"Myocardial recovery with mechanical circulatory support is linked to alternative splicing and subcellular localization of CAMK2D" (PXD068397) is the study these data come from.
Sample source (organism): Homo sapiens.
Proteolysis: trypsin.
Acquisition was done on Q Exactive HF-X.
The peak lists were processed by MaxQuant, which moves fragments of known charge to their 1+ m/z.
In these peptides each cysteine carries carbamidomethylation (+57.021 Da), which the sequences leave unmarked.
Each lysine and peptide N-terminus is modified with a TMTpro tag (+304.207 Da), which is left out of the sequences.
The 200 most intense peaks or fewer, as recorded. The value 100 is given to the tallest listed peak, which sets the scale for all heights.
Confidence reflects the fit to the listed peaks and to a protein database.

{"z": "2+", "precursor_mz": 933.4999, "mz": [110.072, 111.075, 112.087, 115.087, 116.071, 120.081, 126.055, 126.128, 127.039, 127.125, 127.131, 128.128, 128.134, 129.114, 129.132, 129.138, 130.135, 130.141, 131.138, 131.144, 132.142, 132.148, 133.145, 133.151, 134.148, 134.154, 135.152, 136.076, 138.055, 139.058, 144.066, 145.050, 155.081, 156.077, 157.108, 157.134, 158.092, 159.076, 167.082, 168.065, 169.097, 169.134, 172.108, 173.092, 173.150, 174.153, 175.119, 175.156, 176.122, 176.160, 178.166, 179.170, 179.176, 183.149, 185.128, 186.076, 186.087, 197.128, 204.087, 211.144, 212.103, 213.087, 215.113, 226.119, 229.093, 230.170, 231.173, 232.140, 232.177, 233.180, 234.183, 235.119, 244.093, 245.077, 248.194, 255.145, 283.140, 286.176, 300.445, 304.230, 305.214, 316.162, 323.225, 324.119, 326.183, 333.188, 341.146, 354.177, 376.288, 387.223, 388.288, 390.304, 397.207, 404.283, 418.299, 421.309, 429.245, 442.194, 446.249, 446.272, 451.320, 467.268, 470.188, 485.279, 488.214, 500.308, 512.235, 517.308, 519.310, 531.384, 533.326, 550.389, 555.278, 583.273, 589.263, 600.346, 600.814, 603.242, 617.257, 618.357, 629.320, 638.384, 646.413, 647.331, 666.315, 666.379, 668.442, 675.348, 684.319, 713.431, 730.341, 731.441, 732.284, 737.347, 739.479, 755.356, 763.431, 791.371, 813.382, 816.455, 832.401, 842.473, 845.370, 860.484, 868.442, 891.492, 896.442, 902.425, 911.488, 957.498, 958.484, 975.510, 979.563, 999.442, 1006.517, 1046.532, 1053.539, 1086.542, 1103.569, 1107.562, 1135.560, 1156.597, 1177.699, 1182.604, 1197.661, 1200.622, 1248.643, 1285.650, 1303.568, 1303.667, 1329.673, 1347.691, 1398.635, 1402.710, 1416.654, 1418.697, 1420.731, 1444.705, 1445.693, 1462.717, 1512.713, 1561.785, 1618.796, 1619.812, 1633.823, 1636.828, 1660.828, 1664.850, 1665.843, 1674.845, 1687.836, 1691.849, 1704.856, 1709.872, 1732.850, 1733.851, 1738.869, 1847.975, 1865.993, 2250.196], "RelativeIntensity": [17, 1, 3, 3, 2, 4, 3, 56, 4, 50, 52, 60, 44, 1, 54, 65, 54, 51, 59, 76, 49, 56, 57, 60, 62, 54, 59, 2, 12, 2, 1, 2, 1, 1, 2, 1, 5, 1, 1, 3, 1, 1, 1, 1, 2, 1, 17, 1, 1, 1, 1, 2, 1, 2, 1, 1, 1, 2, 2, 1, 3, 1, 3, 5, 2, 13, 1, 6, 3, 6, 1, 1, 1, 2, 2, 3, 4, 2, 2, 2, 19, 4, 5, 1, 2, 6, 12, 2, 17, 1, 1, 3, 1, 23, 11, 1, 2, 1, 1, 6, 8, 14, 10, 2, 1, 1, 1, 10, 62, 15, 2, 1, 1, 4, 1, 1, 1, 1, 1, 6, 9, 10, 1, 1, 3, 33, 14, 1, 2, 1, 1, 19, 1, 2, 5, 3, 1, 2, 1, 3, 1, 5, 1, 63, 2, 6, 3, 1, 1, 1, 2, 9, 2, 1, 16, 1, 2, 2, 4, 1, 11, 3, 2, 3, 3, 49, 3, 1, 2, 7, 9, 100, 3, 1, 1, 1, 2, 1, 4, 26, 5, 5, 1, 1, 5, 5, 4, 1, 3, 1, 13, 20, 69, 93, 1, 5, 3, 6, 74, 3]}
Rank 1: VDFPQDQ(deam)LTALTGR
P(correct): 0.99
Calculated mass: 1864.9855 Da; Precursor error: -0.2 ppm; Explained intensity: 77%; Backbone bonds with an ion: 13 of 13; From protein: Malate dehydrogenase, mitochondrial (MDH2, P40926); Residues: 216-229; Organism: Homo sapiens; Precursor neutral mass: 1864.985 Da
Matched peaks: 1347.69 y12; 131.14 reporter; 1865.99 precursor; 129.14 reporter; 860.48 y8; 519.31 b2; 134.15 reporter; 133.15 reporter; 128.13 reporter; 135.15 reporter; 131.14 reporter; 133.15 reporter; 126.13 reporter; 132.15 reporter; 134.15 reporter; 129.13 reporter; 130.14 reporter; 127.13 reporter; 130.14 reporter; 127.13 reporter; 132.14 reporter; 1200.62 y11; 128.13 reporter; 666.38 b3; 1462.72 y13; 404.28 b1; 731.44 y7; 305.21 cleaved tag; 376.29 a1; 175.12 y1; 1006.52 b6; 341.15 int. PQD; 1135.56 b7; 470.19 int. PQDQ(deam); 517.31 y5; 638.38 a3; 1329.67 y12-H2O; 975.51 y9; 618.36 y6; 333.19 y3; 446.27 y4; 891.49 b5; 232.14 y2; 226.12 int. PQ; 842.47 y8-H2O; 158.09 y1-NH3; 583.27 int. PQDQ(deam)L; 316.16 y3-NH3; 1103.57 y10; 120.08 imm. F; 1445.69 y13-NH3; 112.09 imm. R-NH3; 1182.60 y11-H2O; 215.11 y2-NH3; 1248.64 b8; 286.18 int. LTA; 1086.54 y10-NH3; 245.08 int. DQ(deam); 684.32 int. PQDQ(deam)LT; 1420.73 b10; 958.48 y9-NH3; 157.11 y1-H2O; 429.25 y4-NH3; 155.08 int. TA-H2O; 763.43 b4; 488.21 int. DFPQ; 1444.71 y13-H2O; 713.43 y7-H2O; 600.81 y11 2+; 387.22 int. TALT; 129.11 imm. R; 185.13 int. AL; 176.12 y1 iso1; 157.13 int. AL-CO; 159.08 int. TG; 600.35 y6-H2O; 1402.71 b10-H2O; 957.50 y9-H2O; 244.09 int. QD; 1107.56 a7; 1674.85 b13-NH3; 173.09 int. TA